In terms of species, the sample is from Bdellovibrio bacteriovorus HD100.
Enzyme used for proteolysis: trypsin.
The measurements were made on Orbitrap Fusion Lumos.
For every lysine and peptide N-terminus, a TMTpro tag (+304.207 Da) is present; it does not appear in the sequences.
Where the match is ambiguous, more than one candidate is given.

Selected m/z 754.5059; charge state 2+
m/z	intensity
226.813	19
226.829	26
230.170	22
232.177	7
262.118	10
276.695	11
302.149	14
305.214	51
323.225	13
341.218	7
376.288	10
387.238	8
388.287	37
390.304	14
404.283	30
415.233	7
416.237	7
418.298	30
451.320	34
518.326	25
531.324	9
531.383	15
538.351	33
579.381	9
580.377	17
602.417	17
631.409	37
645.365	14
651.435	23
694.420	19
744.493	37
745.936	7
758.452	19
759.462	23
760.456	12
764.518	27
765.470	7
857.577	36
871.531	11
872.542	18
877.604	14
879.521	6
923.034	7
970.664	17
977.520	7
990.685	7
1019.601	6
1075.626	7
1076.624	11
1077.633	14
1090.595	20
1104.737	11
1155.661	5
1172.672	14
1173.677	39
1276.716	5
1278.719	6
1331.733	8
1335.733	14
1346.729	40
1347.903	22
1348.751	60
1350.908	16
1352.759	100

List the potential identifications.
* VNLILISK (99%)

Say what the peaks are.
451.320 (y1 +K) | 538.351 (y2 +S) | 651.435 (y3 +I) | 764.518 (y4 +L) | 877.604 (y5 +I) | 990.685 (y6 +L) | 1104.737 (y7 +N) | 404.283 (b1 +V) | 518.326 (b2 +N) | 631.409 (b3 +L) | 744.493 (b4 +I) | 857.577 (b5 +L) | 970.664 (b6 +I) | 376.288 (a1) | 341.218 (int NLI) | 305.214 (intact tag)

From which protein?
histidine kinase (Bd0216, Q6MR81), residues 168 to 175.

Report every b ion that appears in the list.
b1, b2, b3, b4, b5 and b6.